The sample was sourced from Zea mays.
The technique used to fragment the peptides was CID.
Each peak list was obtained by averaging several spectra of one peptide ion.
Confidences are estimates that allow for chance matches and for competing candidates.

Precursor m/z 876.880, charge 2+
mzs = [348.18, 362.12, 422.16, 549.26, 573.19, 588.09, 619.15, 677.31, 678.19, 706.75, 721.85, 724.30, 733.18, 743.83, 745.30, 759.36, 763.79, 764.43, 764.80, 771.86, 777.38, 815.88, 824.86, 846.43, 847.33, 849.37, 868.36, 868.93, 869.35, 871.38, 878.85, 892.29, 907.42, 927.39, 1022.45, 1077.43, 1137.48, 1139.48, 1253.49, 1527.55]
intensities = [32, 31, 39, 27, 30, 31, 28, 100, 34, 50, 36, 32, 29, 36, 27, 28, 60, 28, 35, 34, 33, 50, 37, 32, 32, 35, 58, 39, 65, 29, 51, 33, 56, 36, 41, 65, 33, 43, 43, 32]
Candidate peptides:
1. ILDC(cam)NDDMVQNSSNK (0.99)
Explained intensity: 27% | Bond coverage: 7 of 14 | Order taken from the database: D3-N5, M8-V9, N11-S12, S13-K15
Ions assigned:
| m/z | ion |
|---|---|
| 348.18 | y3 |
| 549.26 | y5 |
| 677.31 | y6 |
| 759.36 | y7-NH3 |
| 763.79 | y13++ |
| 868.36 | precursor-NH3++ |
| 907.42 | y8 |
| 1022.45 | y9 |
| 1137.48 | y10 |